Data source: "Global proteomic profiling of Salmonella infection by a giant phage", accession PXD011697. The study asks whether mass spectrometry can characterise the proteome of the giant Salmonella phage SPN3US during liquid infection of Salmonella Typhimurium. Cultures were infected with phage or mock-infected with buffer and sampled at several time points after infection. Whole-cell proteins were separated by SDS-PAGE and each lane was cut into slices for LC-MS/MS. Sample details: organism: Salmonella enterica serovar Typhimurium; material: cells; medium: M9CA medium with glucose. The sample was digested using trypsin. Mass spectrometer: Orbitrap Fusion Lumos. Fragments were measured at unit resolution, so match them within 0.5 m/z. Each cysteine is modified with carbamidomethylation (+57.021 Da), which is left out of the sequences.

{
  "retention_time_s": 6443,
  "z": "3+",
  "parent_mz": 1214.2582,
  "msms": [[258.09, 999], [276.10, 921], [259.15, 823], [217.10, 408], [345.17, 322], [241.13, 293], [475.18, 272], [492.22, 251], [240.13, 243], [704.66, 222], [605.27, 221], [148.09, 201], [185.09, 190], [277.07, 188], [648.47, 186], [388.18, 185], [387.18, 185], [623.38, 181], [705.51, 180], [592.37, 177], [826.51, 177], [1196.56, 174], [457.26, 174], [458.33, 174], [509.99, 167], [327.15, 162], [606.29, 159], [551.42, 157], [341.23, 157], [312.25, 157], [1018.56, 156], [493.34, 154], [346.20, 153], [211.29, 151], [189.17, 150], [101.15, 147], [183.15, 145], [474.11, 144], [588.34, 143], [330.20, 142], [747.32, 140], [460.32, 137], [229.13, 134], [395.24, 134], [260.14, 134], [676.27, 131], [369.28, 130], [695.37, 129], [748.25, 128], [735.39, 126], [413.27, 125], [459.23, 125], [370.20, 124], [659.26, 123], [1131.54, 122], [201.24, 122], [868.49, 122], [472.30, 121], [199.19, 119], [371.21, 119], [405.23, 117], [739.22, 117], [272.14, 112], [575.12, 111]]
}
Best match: LDETM[Oxidation]EGKLDM[Oxidation]LIEPIVQEHQADLLAALSEQE (0.90)
Chemical formula: C155H254N38O58S2
Calculated mass: 3639.7536 Da
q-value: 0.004
Precursor neutral mass: 3639.753 Da
Order not fixed by the main ion series: L1-D2, E3-E6, G7-M11, L12-L25
Interpreted peaks:
- y2-H2O, 258.09
- y2, 276.10
- y4-NH3, 475.18
- y4, 492.22
- y5, 605.27
- y1, 148.09
- b11(2+), 648.47
- y3-NH3, 388.18
- y3-H2O, 387.18
- y4-H2O, 474.11
- b5-H2O or y5-NH3, 588.34
- a3, 330.20
- y7, 747.32
- b2, 229.13
- y6, 676.27
- b6, 735.39
- y6-NH3, 659.26
- b10-NH3, 1131.54
- y3, 405.23